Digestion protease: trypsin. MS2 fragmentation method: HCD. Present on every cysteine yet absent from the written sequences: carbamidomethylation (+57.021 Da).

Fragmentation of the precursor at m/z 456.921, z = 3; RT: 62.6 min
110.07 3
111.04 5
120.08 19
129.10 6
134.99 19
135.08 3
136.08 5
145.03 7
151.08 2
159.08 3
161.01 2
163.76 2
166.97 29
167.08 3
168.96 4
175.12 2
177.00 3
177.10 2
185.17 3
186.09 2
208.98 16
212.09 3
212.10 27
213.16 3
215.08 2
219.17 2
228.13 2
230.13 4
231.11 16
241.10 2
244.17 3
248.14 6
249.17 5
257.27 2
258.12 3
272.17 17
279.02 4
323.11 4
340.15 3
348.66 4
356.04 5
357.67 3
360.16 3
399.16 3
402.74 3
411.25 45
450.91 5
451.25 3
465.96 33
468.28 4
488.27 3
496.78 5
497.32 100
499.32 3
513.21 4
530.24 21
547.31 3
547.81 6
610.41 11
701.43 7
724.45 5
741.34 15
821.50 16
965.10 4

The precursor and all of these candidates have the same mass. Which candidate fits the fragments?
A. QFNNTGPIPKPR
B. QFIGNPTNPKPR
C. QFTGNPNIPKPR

Select C (QFTGNPNIPKPR).

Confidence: 0.99
What each peak is:
- F immonium, 120.08
- internal TG, 159.08
- y1+, 175.12
- internal NP, 212.10
- a2+, 248.14
- y4++, 249.17
- b2-H2O+, 258.12
- y2+, 272.17
- b3-NH3+, 360.16
- y7-NH3++, 402.74
- y7++, 411.25
- prec-H2O+++, 450.91
- y8++, 468.28
- y9++, 496.78
- y4+, 497.32
- b5-H2O+, 530.24
- y10++, 547.31
- y5+, 610.41
- y6+, 724.45
- b7-H2O+, 741.34
- y7+, 821.50